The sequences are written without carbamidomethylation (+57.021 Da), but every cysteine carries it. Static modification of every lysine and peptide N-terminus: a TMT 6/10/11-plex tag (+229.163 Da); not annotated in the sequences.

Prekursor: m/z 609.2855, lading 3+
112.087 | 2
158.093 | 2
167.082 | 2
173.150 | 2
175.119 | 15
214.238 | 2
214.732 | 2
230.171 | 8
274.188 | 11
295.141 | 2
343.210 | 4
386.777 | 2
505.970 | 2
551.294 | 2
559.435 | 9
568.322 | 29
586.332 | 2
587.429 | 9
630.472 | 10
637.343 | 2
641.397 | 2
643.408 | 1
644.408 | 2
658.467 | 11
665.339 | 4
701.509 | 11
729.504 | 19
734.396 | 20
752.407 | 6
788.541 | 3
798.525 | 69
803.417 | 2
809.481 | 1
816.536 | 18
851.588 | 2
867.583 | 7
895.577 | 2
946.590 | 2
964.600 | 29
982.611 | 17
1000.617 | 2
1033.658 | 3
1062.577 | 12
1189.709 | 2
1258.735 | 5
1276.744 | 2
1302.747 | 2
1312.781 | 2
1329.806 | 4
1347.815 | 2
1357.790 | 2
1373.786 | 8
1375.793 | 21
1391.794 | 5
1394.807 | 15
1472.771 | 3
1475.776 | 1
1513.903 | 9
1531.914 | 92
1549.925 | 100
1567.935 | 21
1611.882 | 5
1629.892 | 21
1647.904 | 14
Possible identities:
1. KAAS[Phospho]PS[Phospho]PQS[Phospho]VR [85%]
Modifications: phosphorylation on S4, phosphorylation on S6 and phosphorylation on S9 | Elemental formula: C63[13C]8H125N18[15N]2O29P3 | Calculated monoisotopic mass: 1824.8343 Da | Bond coverage: 5 of 10 | Organism: Homo sapiens | Neutral mass: 1824.835 Da
Ions assigned:
112.087 | 2 <imm(R-NH3)>
158.093 | 2 <y1-NH3>
167.082 | 2 <unknown>
173.150 | 2 <unknown>
175.119 | 15 <y1>
214.238 | 2 <unknown>
214.732 | 2 <unknown>
230.171 | 8 <intact tag>
274.188 | 11 <y2>
295.141 | 2 <unknown>
343.210 | 4 <y3-H3PO4>
386.777 | 2 <unknown>
505.970 | 2 <unknown>
551.294 | 2 <unknown>
559.435 | 9 <a1>
568.322 | 29 <y5-H3PO4>
586.332 | 2 <unknown>
587.429 | 9 <b1>
630.472 | 10 <a2>
637.343 | 2 <unknown>
641.397 | 2 <unknown>
643.408 | 1 <unknown>
644.408 | 2 <unknown>
658.467 | 11 <b2>
665.339 | 4 <unknown>
701.509 | 11 <a3>
729.504 | 19 <b3>
734.396 | 20 <unknown>
752.407 | 6 <unknown>
788.541 | 3 <unknown>
798.525 | 69 <b4-H3PO4>
803.417 | 2 <unknown>
809.481 | 1 <unknown>
816.536 | 18 <unknown>
851.588 | 2 <unknown>
867.583 | 7 <unknown>
895.577 | 2 <b5-H3PO4>
946.590 | 2 <unknown>
964.600 | 29 <unknown>
982.611 | 17 <unknown>
1000.617 | 2 <unknown>
1033.658 | 3 <unknown>
1062.577 | 12 <b6-H3PO4>
1189.709 | 2 <unknown>
1258.735 | 5 <unknown>
1276.744 | 2 <unknown>
1302.747 | 2 <unknown>
1312.781 | 2 <unknown>
1329.806 | 4 <unknown>
1347.815 | 2 <unknown>
1357.790 | 2 <unknown>
1373.786 | 8 <unknown>
1375.793 | 21 <unknown>
1391.794 | 5 <unknown>
1394.807 | 15 <unknown>
1472.771 | 3 <unknown>
1475.776 | 1 <unknown>
1513.903 | 9 <unknown>
1531.914 | 92 <unknown>
1549.925 | 100 <unknown>
1567.935 | 21 <unknown>
1611.882 | 5 <unknown>
1629.892 | 21 <unknown>
1647.904 | 14 <unknown>

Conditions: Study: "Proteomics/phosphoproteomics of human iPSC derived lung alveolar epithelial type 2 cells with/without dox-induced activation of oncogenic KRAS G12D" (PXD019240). The biological source of the sample is Homo sapiens. The sample: strain: iPSC line with NKX2-1 GFP and SFTPC tdTomato reporters; material: iPSC-derived alveolar epithelial type 2 cells; genotype: doxycycline-inducible KRAS G12D in AAVS1; extract: phosphopeptide enrichment; tmt mix: doxycycline vs vehicle. Digest: trypsin. Run on Q Exactive HF-X. Note that fragments of known charge are reported as if singly charged.